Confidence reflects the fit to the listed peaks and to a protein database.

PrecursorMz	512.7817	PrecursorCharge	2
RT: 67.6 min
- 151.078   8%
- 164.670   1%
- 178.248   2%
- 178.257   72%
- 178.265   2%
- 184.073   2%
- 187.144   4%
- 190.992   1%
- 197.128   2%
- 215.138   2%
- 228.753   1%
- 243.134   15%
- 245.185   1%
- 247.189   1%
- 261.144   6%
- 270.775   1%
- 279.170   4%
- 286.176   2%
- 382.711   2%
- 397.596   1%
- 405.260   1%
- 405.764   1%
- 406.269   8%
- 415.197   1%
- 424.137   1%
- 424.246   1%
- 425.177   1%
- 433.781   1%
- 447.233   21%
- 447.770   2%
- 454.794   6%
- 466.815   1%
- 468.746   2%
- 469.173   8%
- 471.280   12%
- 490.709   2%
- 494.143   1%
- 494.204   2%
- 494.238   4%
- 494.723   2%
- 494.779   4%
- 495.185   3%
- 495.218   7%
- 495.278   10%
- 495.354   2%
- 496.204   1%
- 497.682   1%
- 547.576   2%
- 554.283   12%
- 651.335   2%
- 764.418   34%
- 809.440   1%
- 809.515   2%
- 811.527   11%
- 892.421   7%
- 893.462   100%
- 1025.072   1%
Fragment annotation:
- 261.14: y2+ +EL
- 471.28: y4+ +PL
- 197.13: b2+ +VP
- 554.28: b5+ +VEE
- 651.34: b6+ +P
- 764.42: b7+ +L
- 893.46: b8+ +E
- 243.13: y2-H2O+
Assignment: VPVEEPLEL (99%)
Modifications: none; Chemical formula: C47H77N9O16; Calculated mass: 1023.5488 Da; Error: +0.0 ppm; Explained intensity: 45%; Cleavages seen: 5 of 8; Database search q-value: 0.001; Protein match: Homeobox protein SIX5 (SIX5, Q8N196); Order not shown by the fragments: V1-P2, V3-E5

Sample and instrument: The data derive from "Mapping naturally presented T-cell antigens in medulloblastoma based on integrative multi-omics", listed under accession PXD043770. Species sampled: Homo sapiens. Sample details: material: brain tumor tissue; clinical group: medulloblastoma; extract: HLA class I immunoprecipitation (W6/32). These peptides were analyzed without prior protease digestion. Fragment spectra were generated by CID and measured on Orbitrap Fusion Lumos.